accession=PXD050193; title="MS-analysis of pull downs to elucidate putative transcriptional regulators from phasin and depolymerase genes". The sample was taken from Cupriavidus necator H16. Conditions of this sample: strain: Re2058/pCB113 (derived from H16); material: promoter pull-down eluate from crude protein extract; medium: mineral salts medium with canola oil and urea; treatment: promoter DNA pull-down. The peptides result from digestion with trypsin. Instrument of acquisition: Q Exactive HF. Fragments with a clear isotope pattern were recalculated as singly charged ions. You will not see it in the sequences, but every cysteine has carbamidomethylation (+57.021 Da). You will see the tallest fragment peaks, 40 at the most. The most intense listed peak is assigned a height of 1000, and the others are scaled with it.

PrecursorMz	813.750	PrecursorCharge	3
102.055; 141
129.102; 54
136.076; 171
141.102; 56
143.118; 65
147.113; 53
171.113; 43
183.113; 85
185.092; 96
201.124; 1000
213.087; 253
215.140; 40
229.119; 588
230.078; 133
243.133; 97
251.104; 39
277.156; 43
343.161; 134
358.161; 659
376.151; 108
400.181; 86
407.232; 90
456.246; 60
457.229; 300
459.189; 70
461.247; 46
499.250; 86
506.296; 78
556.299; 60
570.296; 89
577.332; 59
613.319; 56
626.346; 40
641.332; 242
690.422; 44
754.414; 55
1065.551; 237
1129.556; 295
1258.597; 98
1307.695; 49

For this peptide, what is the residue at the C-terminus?
Lysine, i.e. K.

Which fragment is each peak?
147.113 → y1 +K
407.232 → y3 +M(ox)L
570.296 → y4 +Y
641.332 → y5 +A
754.414 → y6 +L
1129.556 → y9 +PDY
1258.597 → y10 +E
229.119 → b2 +DI
358.161 → b3 +E
457.229 → b4 +V
556.299 → b5 +V
613.319 → b6 +G
129.102 → y1-H2O
506.296 → y4-CH4SO
577.332 → y5-CH4SO
690.422 → y6-CH4SO
1307.695 → y11-CH4SO
201.124 → a2
143.118 → internal GI-CO
171.113 → internal GI
185.092 → internal PD-CO
213.087 → internal PD
215.140 → internal IE-CO
230.078 → internal ND
243.133 → internal IE
277.156 → internal YL
343.161 → internal IND
376.151 → internal PDY
400.181 → internal GIND
456.246 → internal INDL
102.055 → Imm-E
136.076 → Imm-Y

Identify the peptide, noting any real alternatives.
{"DIEVVGINDLLEPDYLAYM(ox)LK": "99%"}

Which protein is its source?
Glyceraldehyde-3-phosphate dehydrogenase (gapA, Q0K700), residues 27 to 47.

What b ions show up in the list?
b2, b3, b4, b5 and b6.

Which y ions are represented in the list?
y1, y3, y4, y5, y6, y9 and y10.